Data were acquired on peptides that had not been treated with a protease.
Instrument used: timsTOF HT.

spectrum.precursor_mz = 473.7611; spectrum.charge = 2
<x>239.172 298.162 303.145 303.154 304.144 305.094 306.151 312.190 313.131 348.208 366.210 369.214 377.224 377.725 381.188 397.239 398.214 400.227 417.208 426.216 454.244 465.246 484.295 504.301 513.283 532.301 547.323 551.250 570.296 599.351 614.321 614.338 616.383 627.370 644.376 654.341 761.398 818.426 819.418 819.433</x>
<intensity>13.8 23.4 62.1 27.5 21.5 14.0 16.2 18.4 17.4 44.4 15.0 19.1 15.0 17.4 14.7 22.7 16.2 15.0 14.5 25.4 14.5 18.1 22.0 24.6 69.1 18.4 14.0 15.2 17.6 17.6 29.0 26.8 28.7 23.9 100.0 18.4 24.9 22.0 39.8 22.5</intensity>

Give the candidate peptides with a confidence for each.
1) KGFTPLHF 99%

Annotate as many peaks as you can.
{"y2": 303.15, "internal-TPL": 312.19, "b4-NH3": 417.21, "p-NH3^2": 465.25, "y4": 513.28, "y5": 614.34, "a6": 616.38, "b6": 644.38, "y6": 761.40, "y7": 818.43, "y7 13C": 819.43}

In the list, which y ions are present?
y2, y4, y5, y6 and y7.

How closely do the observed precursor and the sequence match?
theoretical_mz=473.7609; error=+0.4 ppm.

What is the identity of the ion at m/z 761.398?
The ion y6 accounts for m/z 761.398: the last 6 residues (FTPLHF), charge 1+.